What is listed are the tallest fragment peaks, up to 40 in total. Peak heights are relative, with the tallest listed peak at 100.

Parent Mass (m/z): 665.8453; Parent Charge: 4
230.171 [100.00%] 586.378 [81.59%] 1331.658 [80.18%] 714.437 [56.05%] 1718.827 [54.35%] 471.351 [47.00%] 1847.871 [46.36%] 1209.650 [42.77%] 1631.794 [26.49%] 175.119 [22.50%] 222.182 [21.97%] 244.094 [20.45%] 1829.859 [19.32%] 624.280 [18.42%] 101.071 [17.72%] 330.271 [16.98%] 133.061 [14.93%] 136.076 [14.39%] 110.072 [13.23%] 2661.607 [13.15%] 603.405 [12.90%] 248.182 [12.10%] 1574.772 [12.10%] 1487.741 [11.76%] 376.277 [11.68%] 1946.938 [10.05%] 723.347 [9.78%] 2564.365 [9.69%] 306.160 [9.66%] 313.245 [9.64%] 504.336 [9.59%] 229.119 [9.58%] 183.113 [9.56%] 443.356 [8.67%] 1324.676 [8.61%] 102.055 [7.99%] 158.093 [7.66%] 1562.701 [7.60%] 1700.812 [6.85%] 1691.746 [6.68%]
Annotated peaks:
175.119  y1 +R
624.280  y6
723.347  y7 +V
1209.650  y9 +K(+229.16)E
1324.676  y10 +D
1487.741  y11 +Y
1574.772  y12 +S
1631.794  y13 +G
1718.827  y14 +S
1847.871  y15 +E
1946.938  y16 +V
471.351  b2 +(+229.16)-KL
586.378  b3 +D
714.437  b4 +Q
158.093  y1-NH3
1700.812  y14-H2O
1829.859  y15-H2O
330.271  a1
443.356  a2
229.119  int. LD
244.094  int. DQ
101.071  immonium Q
102.055  immonium E
136.076  immonium Y
230.171  cleaved tag
Peptide: (+229.16)-KLDQVESGSYDK(+229.16)EVSSMGSR
Assignment confidence: 0.98
Modifications: a TMT 6/10/11-plex tag on the N-terminus and a TMT 6/10/11-plex tag on K12; Monoisotopic mass: 2659.3529 Da; Protein: Coiled-coil domain-containing protein 186 (CCDC186, Q7Z3E2); Taxon: Homo sapiens

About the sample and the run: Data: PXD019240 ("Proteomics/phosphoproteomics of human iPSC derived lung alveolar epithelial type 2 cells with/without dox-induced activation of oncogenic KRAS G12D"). The sample was obtained from Homo sapiens. Recorded for this sample: strain: iPSC line with NKX2-1 GFP and SFTPC tdTomato reporters; material: iPSC-derived alveolar epithelial type 2 cells; genotype: doxycycline-inducible KRAS G12D in AAVS1; extract: whole proteome; tmt mix: doxycycline vs vehicle. Digest: trypsin. The mass spectrometer was Q Exactive HF-X. The peak lists were processed by MaxQuant, which moves fragments of known charge to their 1+ m/z.